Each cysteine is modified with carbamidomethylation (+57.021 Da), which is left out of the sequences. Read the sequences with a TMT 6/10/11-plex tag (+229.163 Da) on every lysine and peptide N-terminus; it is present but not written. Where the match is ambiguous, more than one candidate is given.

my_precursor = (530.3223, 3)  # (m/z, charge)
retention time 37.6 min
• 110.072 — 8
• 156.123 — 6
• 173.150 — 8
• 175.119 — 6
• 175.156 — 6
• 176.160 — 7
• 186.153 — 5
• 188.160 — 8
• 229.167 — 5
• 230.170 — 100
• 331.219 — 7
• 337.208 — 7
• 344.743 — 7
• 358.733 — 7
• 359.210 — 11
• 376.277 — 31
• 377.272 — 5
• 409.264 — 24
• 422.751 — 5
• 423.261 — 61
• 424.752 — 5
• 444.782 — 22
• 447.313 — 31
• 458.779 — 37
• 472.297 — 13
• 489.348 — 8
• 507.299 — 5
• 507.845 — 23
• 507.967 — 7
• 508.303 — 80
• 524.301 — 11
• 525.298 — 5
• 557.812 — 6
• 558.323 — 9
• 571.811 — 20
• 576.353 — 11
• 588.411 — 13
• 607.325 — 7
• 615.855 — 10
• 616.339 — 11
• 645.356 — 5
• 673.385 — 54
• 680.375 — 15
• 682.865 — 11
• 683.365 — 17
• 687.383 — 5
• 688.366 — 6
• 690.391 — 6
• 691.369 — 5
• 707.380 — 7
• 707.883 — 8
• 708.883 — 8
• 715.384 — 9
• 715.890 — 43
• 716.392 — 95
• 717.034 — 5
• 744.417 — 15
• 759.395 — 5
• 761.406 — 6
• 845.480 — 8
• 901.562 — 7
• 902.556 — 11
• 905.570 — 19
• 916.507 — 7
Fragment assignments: {"y1": 376.277, "y2": 447.313, "y3": 576.353, "y4++": 337.208, "b1": 359.210, "b2++": 358.733, "b3++": 423.261, "b4++": 458.779, "b5++": 507.299, "a1": 331.219, "whole tag": 230.170}
Ranking:
1. Q[+0.9840]KEAPEAK [99%]
PTMs: deamidation on Q1 | Precursor error: +0.6 ppm | Matched intensity: 30% | Organism: Mus musculus | Observed mass: 1587.945 Da

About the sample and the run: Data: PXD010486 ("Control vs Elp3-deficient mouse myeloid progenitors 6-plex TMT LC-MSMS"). The sample was obtained from Mus musculus. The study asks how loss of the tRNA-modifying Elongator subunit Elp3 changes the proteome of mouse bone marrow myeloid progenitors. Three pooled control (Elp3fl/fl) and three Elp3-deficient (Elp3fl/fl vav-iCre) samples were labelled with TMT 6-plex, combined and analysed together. Sample details: material: bone marrow myeloid progenitor cells (Lineage- Sca1- Kit+); genotypes mixed: control (Elp3 floxed) and Elp3-deficient (Elp3 floxed vav-iCre), 3 each. The proteins were cleaved with trypsin. MS used: Q Exactive.